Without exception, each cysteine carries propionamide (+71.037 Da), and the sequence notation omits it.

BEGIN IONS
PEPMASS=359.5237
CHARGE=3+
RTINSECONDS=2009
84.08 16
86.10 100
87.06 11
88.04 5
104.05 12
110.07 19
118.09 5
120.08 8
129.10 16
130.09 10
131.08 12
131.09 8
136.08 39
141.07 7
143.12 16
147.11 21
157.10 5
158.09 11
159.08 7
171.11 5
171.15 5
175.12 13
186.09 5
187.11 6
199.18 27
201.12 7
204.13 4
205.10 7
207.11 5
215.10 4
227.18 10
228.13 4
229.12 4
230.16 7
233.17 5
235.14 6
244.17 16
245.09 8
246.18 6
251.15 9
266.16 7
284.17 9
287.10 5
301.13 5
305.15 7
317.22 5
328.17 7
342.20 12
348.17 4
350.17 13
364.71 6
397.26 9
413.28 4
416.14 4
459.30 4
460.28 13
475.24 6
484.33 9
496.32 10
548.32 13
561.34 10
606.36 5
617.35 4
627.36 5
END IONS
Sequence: NAYTMVLHK [99%]
Modifications: none
Chemical formula: C48H77N13O13S
Calculated monoisotopic mass: 1075.5485 Da
Precursor error: +0.8 ppm
Intensity explained: 46%
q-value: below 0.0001
Taxon: Bos taurus
Measured neutral mass: 1075.549 Da
Order not fixed by the main ion series: N1-A2
Fragment assignments:
84.08 → Imm-K-NH3
86.10 → Imm-L/I
87.06 → a1
104.05 → Imm-M
110.07 → Imm-H
129.10 → y1-H2O
130.09 → y1-NH3
136.08 → Imm-Y
147.11 → y1
158.09 → a2
186.09 → b2
266.16 → y2-H2O
284.17 → y2
364.71 → y6 2+
397.26 → y3
496.32 → y4
627.36 → y5

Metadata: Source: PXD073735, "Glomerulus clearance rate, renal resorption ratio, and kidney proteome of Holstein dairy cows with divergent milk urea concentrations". The sample was obtained from Bos taurus. Enzymatic digestion was performed using trypsin. Data were collected on Q Exactive HF.